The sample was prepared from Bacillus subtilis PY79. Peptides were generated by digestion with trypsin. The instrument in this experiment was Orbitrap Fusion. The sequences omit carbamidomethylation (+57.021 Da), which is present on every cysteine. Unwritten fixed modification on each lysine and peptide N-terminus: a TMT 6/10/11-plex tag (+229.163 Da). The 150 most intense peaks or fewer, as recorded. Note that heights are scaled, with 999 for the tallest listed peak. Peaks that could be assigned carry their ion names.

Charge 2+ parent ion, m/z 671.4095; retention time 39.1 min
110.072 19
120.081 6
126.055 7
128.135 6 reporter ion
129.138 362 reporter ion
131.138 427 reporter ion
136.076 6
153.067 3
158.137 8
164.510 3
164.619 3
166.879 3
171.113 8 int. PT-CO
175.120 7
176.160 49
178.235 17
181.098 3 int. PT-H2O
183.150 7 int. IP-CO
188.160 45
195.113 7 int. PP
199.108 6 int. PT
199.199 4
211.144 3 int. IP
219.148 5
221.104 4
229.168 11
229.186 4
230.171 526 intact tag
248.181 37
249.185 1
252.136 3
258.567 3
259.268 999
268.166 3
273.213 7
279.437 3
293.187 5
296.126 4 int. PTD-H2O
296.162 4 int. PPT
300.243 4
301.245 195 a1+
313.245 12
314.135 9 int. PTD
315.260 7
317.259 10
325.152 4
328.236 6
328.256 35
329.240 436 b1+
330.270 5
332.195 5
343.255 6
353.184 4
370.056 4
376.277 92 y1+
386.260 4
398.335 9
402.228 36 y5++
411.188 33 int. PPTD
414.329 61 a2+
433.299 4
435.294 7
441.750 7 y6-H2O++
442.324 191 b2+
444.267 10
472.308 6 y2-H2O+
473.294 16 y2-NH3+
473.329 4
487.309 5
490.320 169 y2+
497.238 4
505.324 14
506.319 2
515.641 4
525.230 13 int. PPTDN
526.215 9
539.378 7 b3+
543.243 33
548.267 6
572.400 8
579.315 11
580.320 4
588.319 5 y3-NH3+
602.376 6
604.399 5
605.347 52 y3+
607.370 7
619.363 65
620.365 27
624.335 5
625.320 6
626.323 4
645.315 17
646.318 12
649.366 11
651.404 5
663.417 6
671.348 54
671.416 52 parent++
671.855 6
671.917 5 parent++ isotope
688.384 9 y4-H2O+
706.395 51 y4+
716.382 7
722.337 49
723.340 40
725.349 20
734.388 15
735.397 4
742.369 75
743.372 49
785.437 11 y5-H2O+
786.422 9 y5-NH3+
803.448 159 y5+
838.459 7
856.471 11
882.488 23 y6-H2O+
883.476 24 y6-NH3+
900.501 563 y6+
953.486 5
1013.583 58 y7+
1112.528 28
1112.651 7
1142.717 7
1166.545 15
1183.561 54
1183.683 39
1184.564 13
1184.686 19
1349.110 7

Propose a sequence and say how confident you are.
VIPPTDNK - high

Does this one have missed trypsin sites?
None present.

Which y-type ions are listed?
y1, y2, y3, y4, y5, y6 and y7.